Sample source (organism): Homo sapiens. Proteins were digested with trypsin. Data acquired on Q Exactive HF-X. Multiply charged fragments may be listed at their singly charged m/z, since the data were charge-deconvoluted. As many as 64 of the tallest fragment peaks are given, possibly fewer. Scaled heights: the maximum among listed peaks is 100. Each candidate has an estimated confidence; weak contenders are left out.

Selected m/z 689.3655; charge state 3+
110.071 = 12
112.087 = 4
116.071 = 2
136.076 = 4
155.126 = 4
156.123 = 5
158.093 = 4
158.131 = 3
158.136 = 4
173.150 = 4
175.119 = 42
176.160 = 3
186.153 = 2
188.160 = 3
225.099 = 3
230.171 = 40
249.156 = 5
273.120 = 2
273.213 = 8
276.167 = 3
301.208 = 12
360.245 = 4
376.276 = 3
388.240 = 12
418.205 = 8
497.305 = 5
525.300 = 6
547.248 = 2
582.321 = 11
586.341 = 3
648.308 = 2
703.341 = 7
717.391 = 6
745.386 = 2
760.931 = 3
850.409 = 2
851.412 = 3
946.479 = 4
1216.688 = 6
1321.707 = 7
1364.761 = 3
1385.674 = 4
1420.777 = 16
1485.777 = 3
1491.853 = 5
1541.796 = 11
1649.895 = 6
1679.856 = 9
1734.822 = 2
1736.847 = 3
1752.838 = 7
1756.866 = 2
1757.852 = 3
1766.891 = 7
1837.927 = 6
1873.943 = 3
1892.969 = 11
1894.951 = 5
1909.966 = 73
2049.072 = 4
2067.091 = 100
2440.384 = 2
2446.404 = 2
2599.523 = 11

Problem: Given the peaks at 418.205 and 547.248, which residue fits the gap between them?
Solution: They sit 129.043 apart, and that matches glutamate (E) (residue mass 129.043).

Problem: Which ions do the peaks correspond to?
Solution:
ion	m/z
y1+	175.119
y3+	418.205
y4+	547.248
y6+	703.341
y7+	850.409
y10+	1321.707
y12+	1541.796
b1+	301.208
b2+	388.240
b3+	525.300
b4+	582.321
b5+	745.386
b8+	1216.688
b10+	1420.777
y1-NH3+	158.093
y2-NH3+	273.120
a1+	273.213
a2+	360.245
a3+	497.305
a5+	717.391
immonium H	110.071
immonium R-NH3	112.087
immonium Y	136.076
cleaved tag	230.171

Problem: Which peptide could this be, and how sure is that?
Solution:
  [TMT6plex]-ASHGYGGK[TMT6plex]FGVEQDR: 0.99

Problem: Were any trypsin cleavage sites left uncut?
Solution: The count is 1, after K8.